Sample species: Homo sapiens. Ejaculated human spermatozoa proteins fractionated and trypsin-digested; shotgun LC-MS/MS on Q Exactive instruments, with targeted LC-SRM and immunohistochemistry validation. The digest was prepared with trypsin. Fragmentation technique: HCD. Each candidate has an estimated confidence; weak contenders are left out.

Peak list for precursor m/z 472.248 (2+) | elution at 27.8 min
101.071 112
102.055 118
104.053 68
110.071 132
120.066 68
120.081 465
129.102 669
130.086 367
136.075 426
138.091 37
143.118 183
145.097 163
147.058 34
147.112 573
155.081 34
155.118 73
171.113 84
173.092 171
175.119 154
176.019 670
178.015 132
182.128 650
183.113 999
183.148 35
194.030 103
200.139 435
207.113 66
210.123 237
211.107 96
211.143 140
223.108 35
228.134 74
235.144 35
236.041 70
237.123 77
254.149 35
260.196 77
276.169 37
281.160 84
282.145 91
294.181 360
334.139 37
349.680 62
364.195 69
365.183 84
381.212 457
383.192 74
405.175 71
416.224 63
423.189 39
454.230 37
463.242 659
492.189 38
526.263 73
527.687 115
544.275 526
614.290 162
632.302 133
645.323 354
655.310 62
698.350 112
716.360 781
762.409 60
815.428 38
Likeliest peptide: QVATYSFK (confident)
Modifications: none
Calculated mass: 942.4811 Da
Bonds covered: 7 of 7
Neutral mass: 942.481 Da
Stretches of unproven order: none
Marked peaks:
* 716.360 = y6
* 129.102 = y1-H2O
* 463.242 = parent-H2O++
* 147.112 = y1
* 544.275 = y4
* 120.081 = imm(F)
* 381.212 = y3
* 200.139 = a2
* 136.075 = imm(Y)
* 130.086 = y1-NH3
* 294.181 = y2
* 645.323 = y5
* 210.123 = b2-H2O
* 143.118 = VA-CO internal
* 173.092 = AT internal
* 145.097 = AT-CO internal
* 632.302 = b6-H2O
* 698.350 = y6-H2O
* 101.071 = a1
* 211.107 = b2-NH3
* 282.145 = b3-NH3
* 281.160 = b3-H2O
* 171.113 = VA internal
* 383.192 = b4-NH3
* 228.134 = b2
* 526.263 = y4-H2O
* 349.680 = y6-H2O++
* 423.189 = ATYS internal
* 815.428 = y7
* 276.169 = y2-H2O
* 155.081 = AT-H2O internal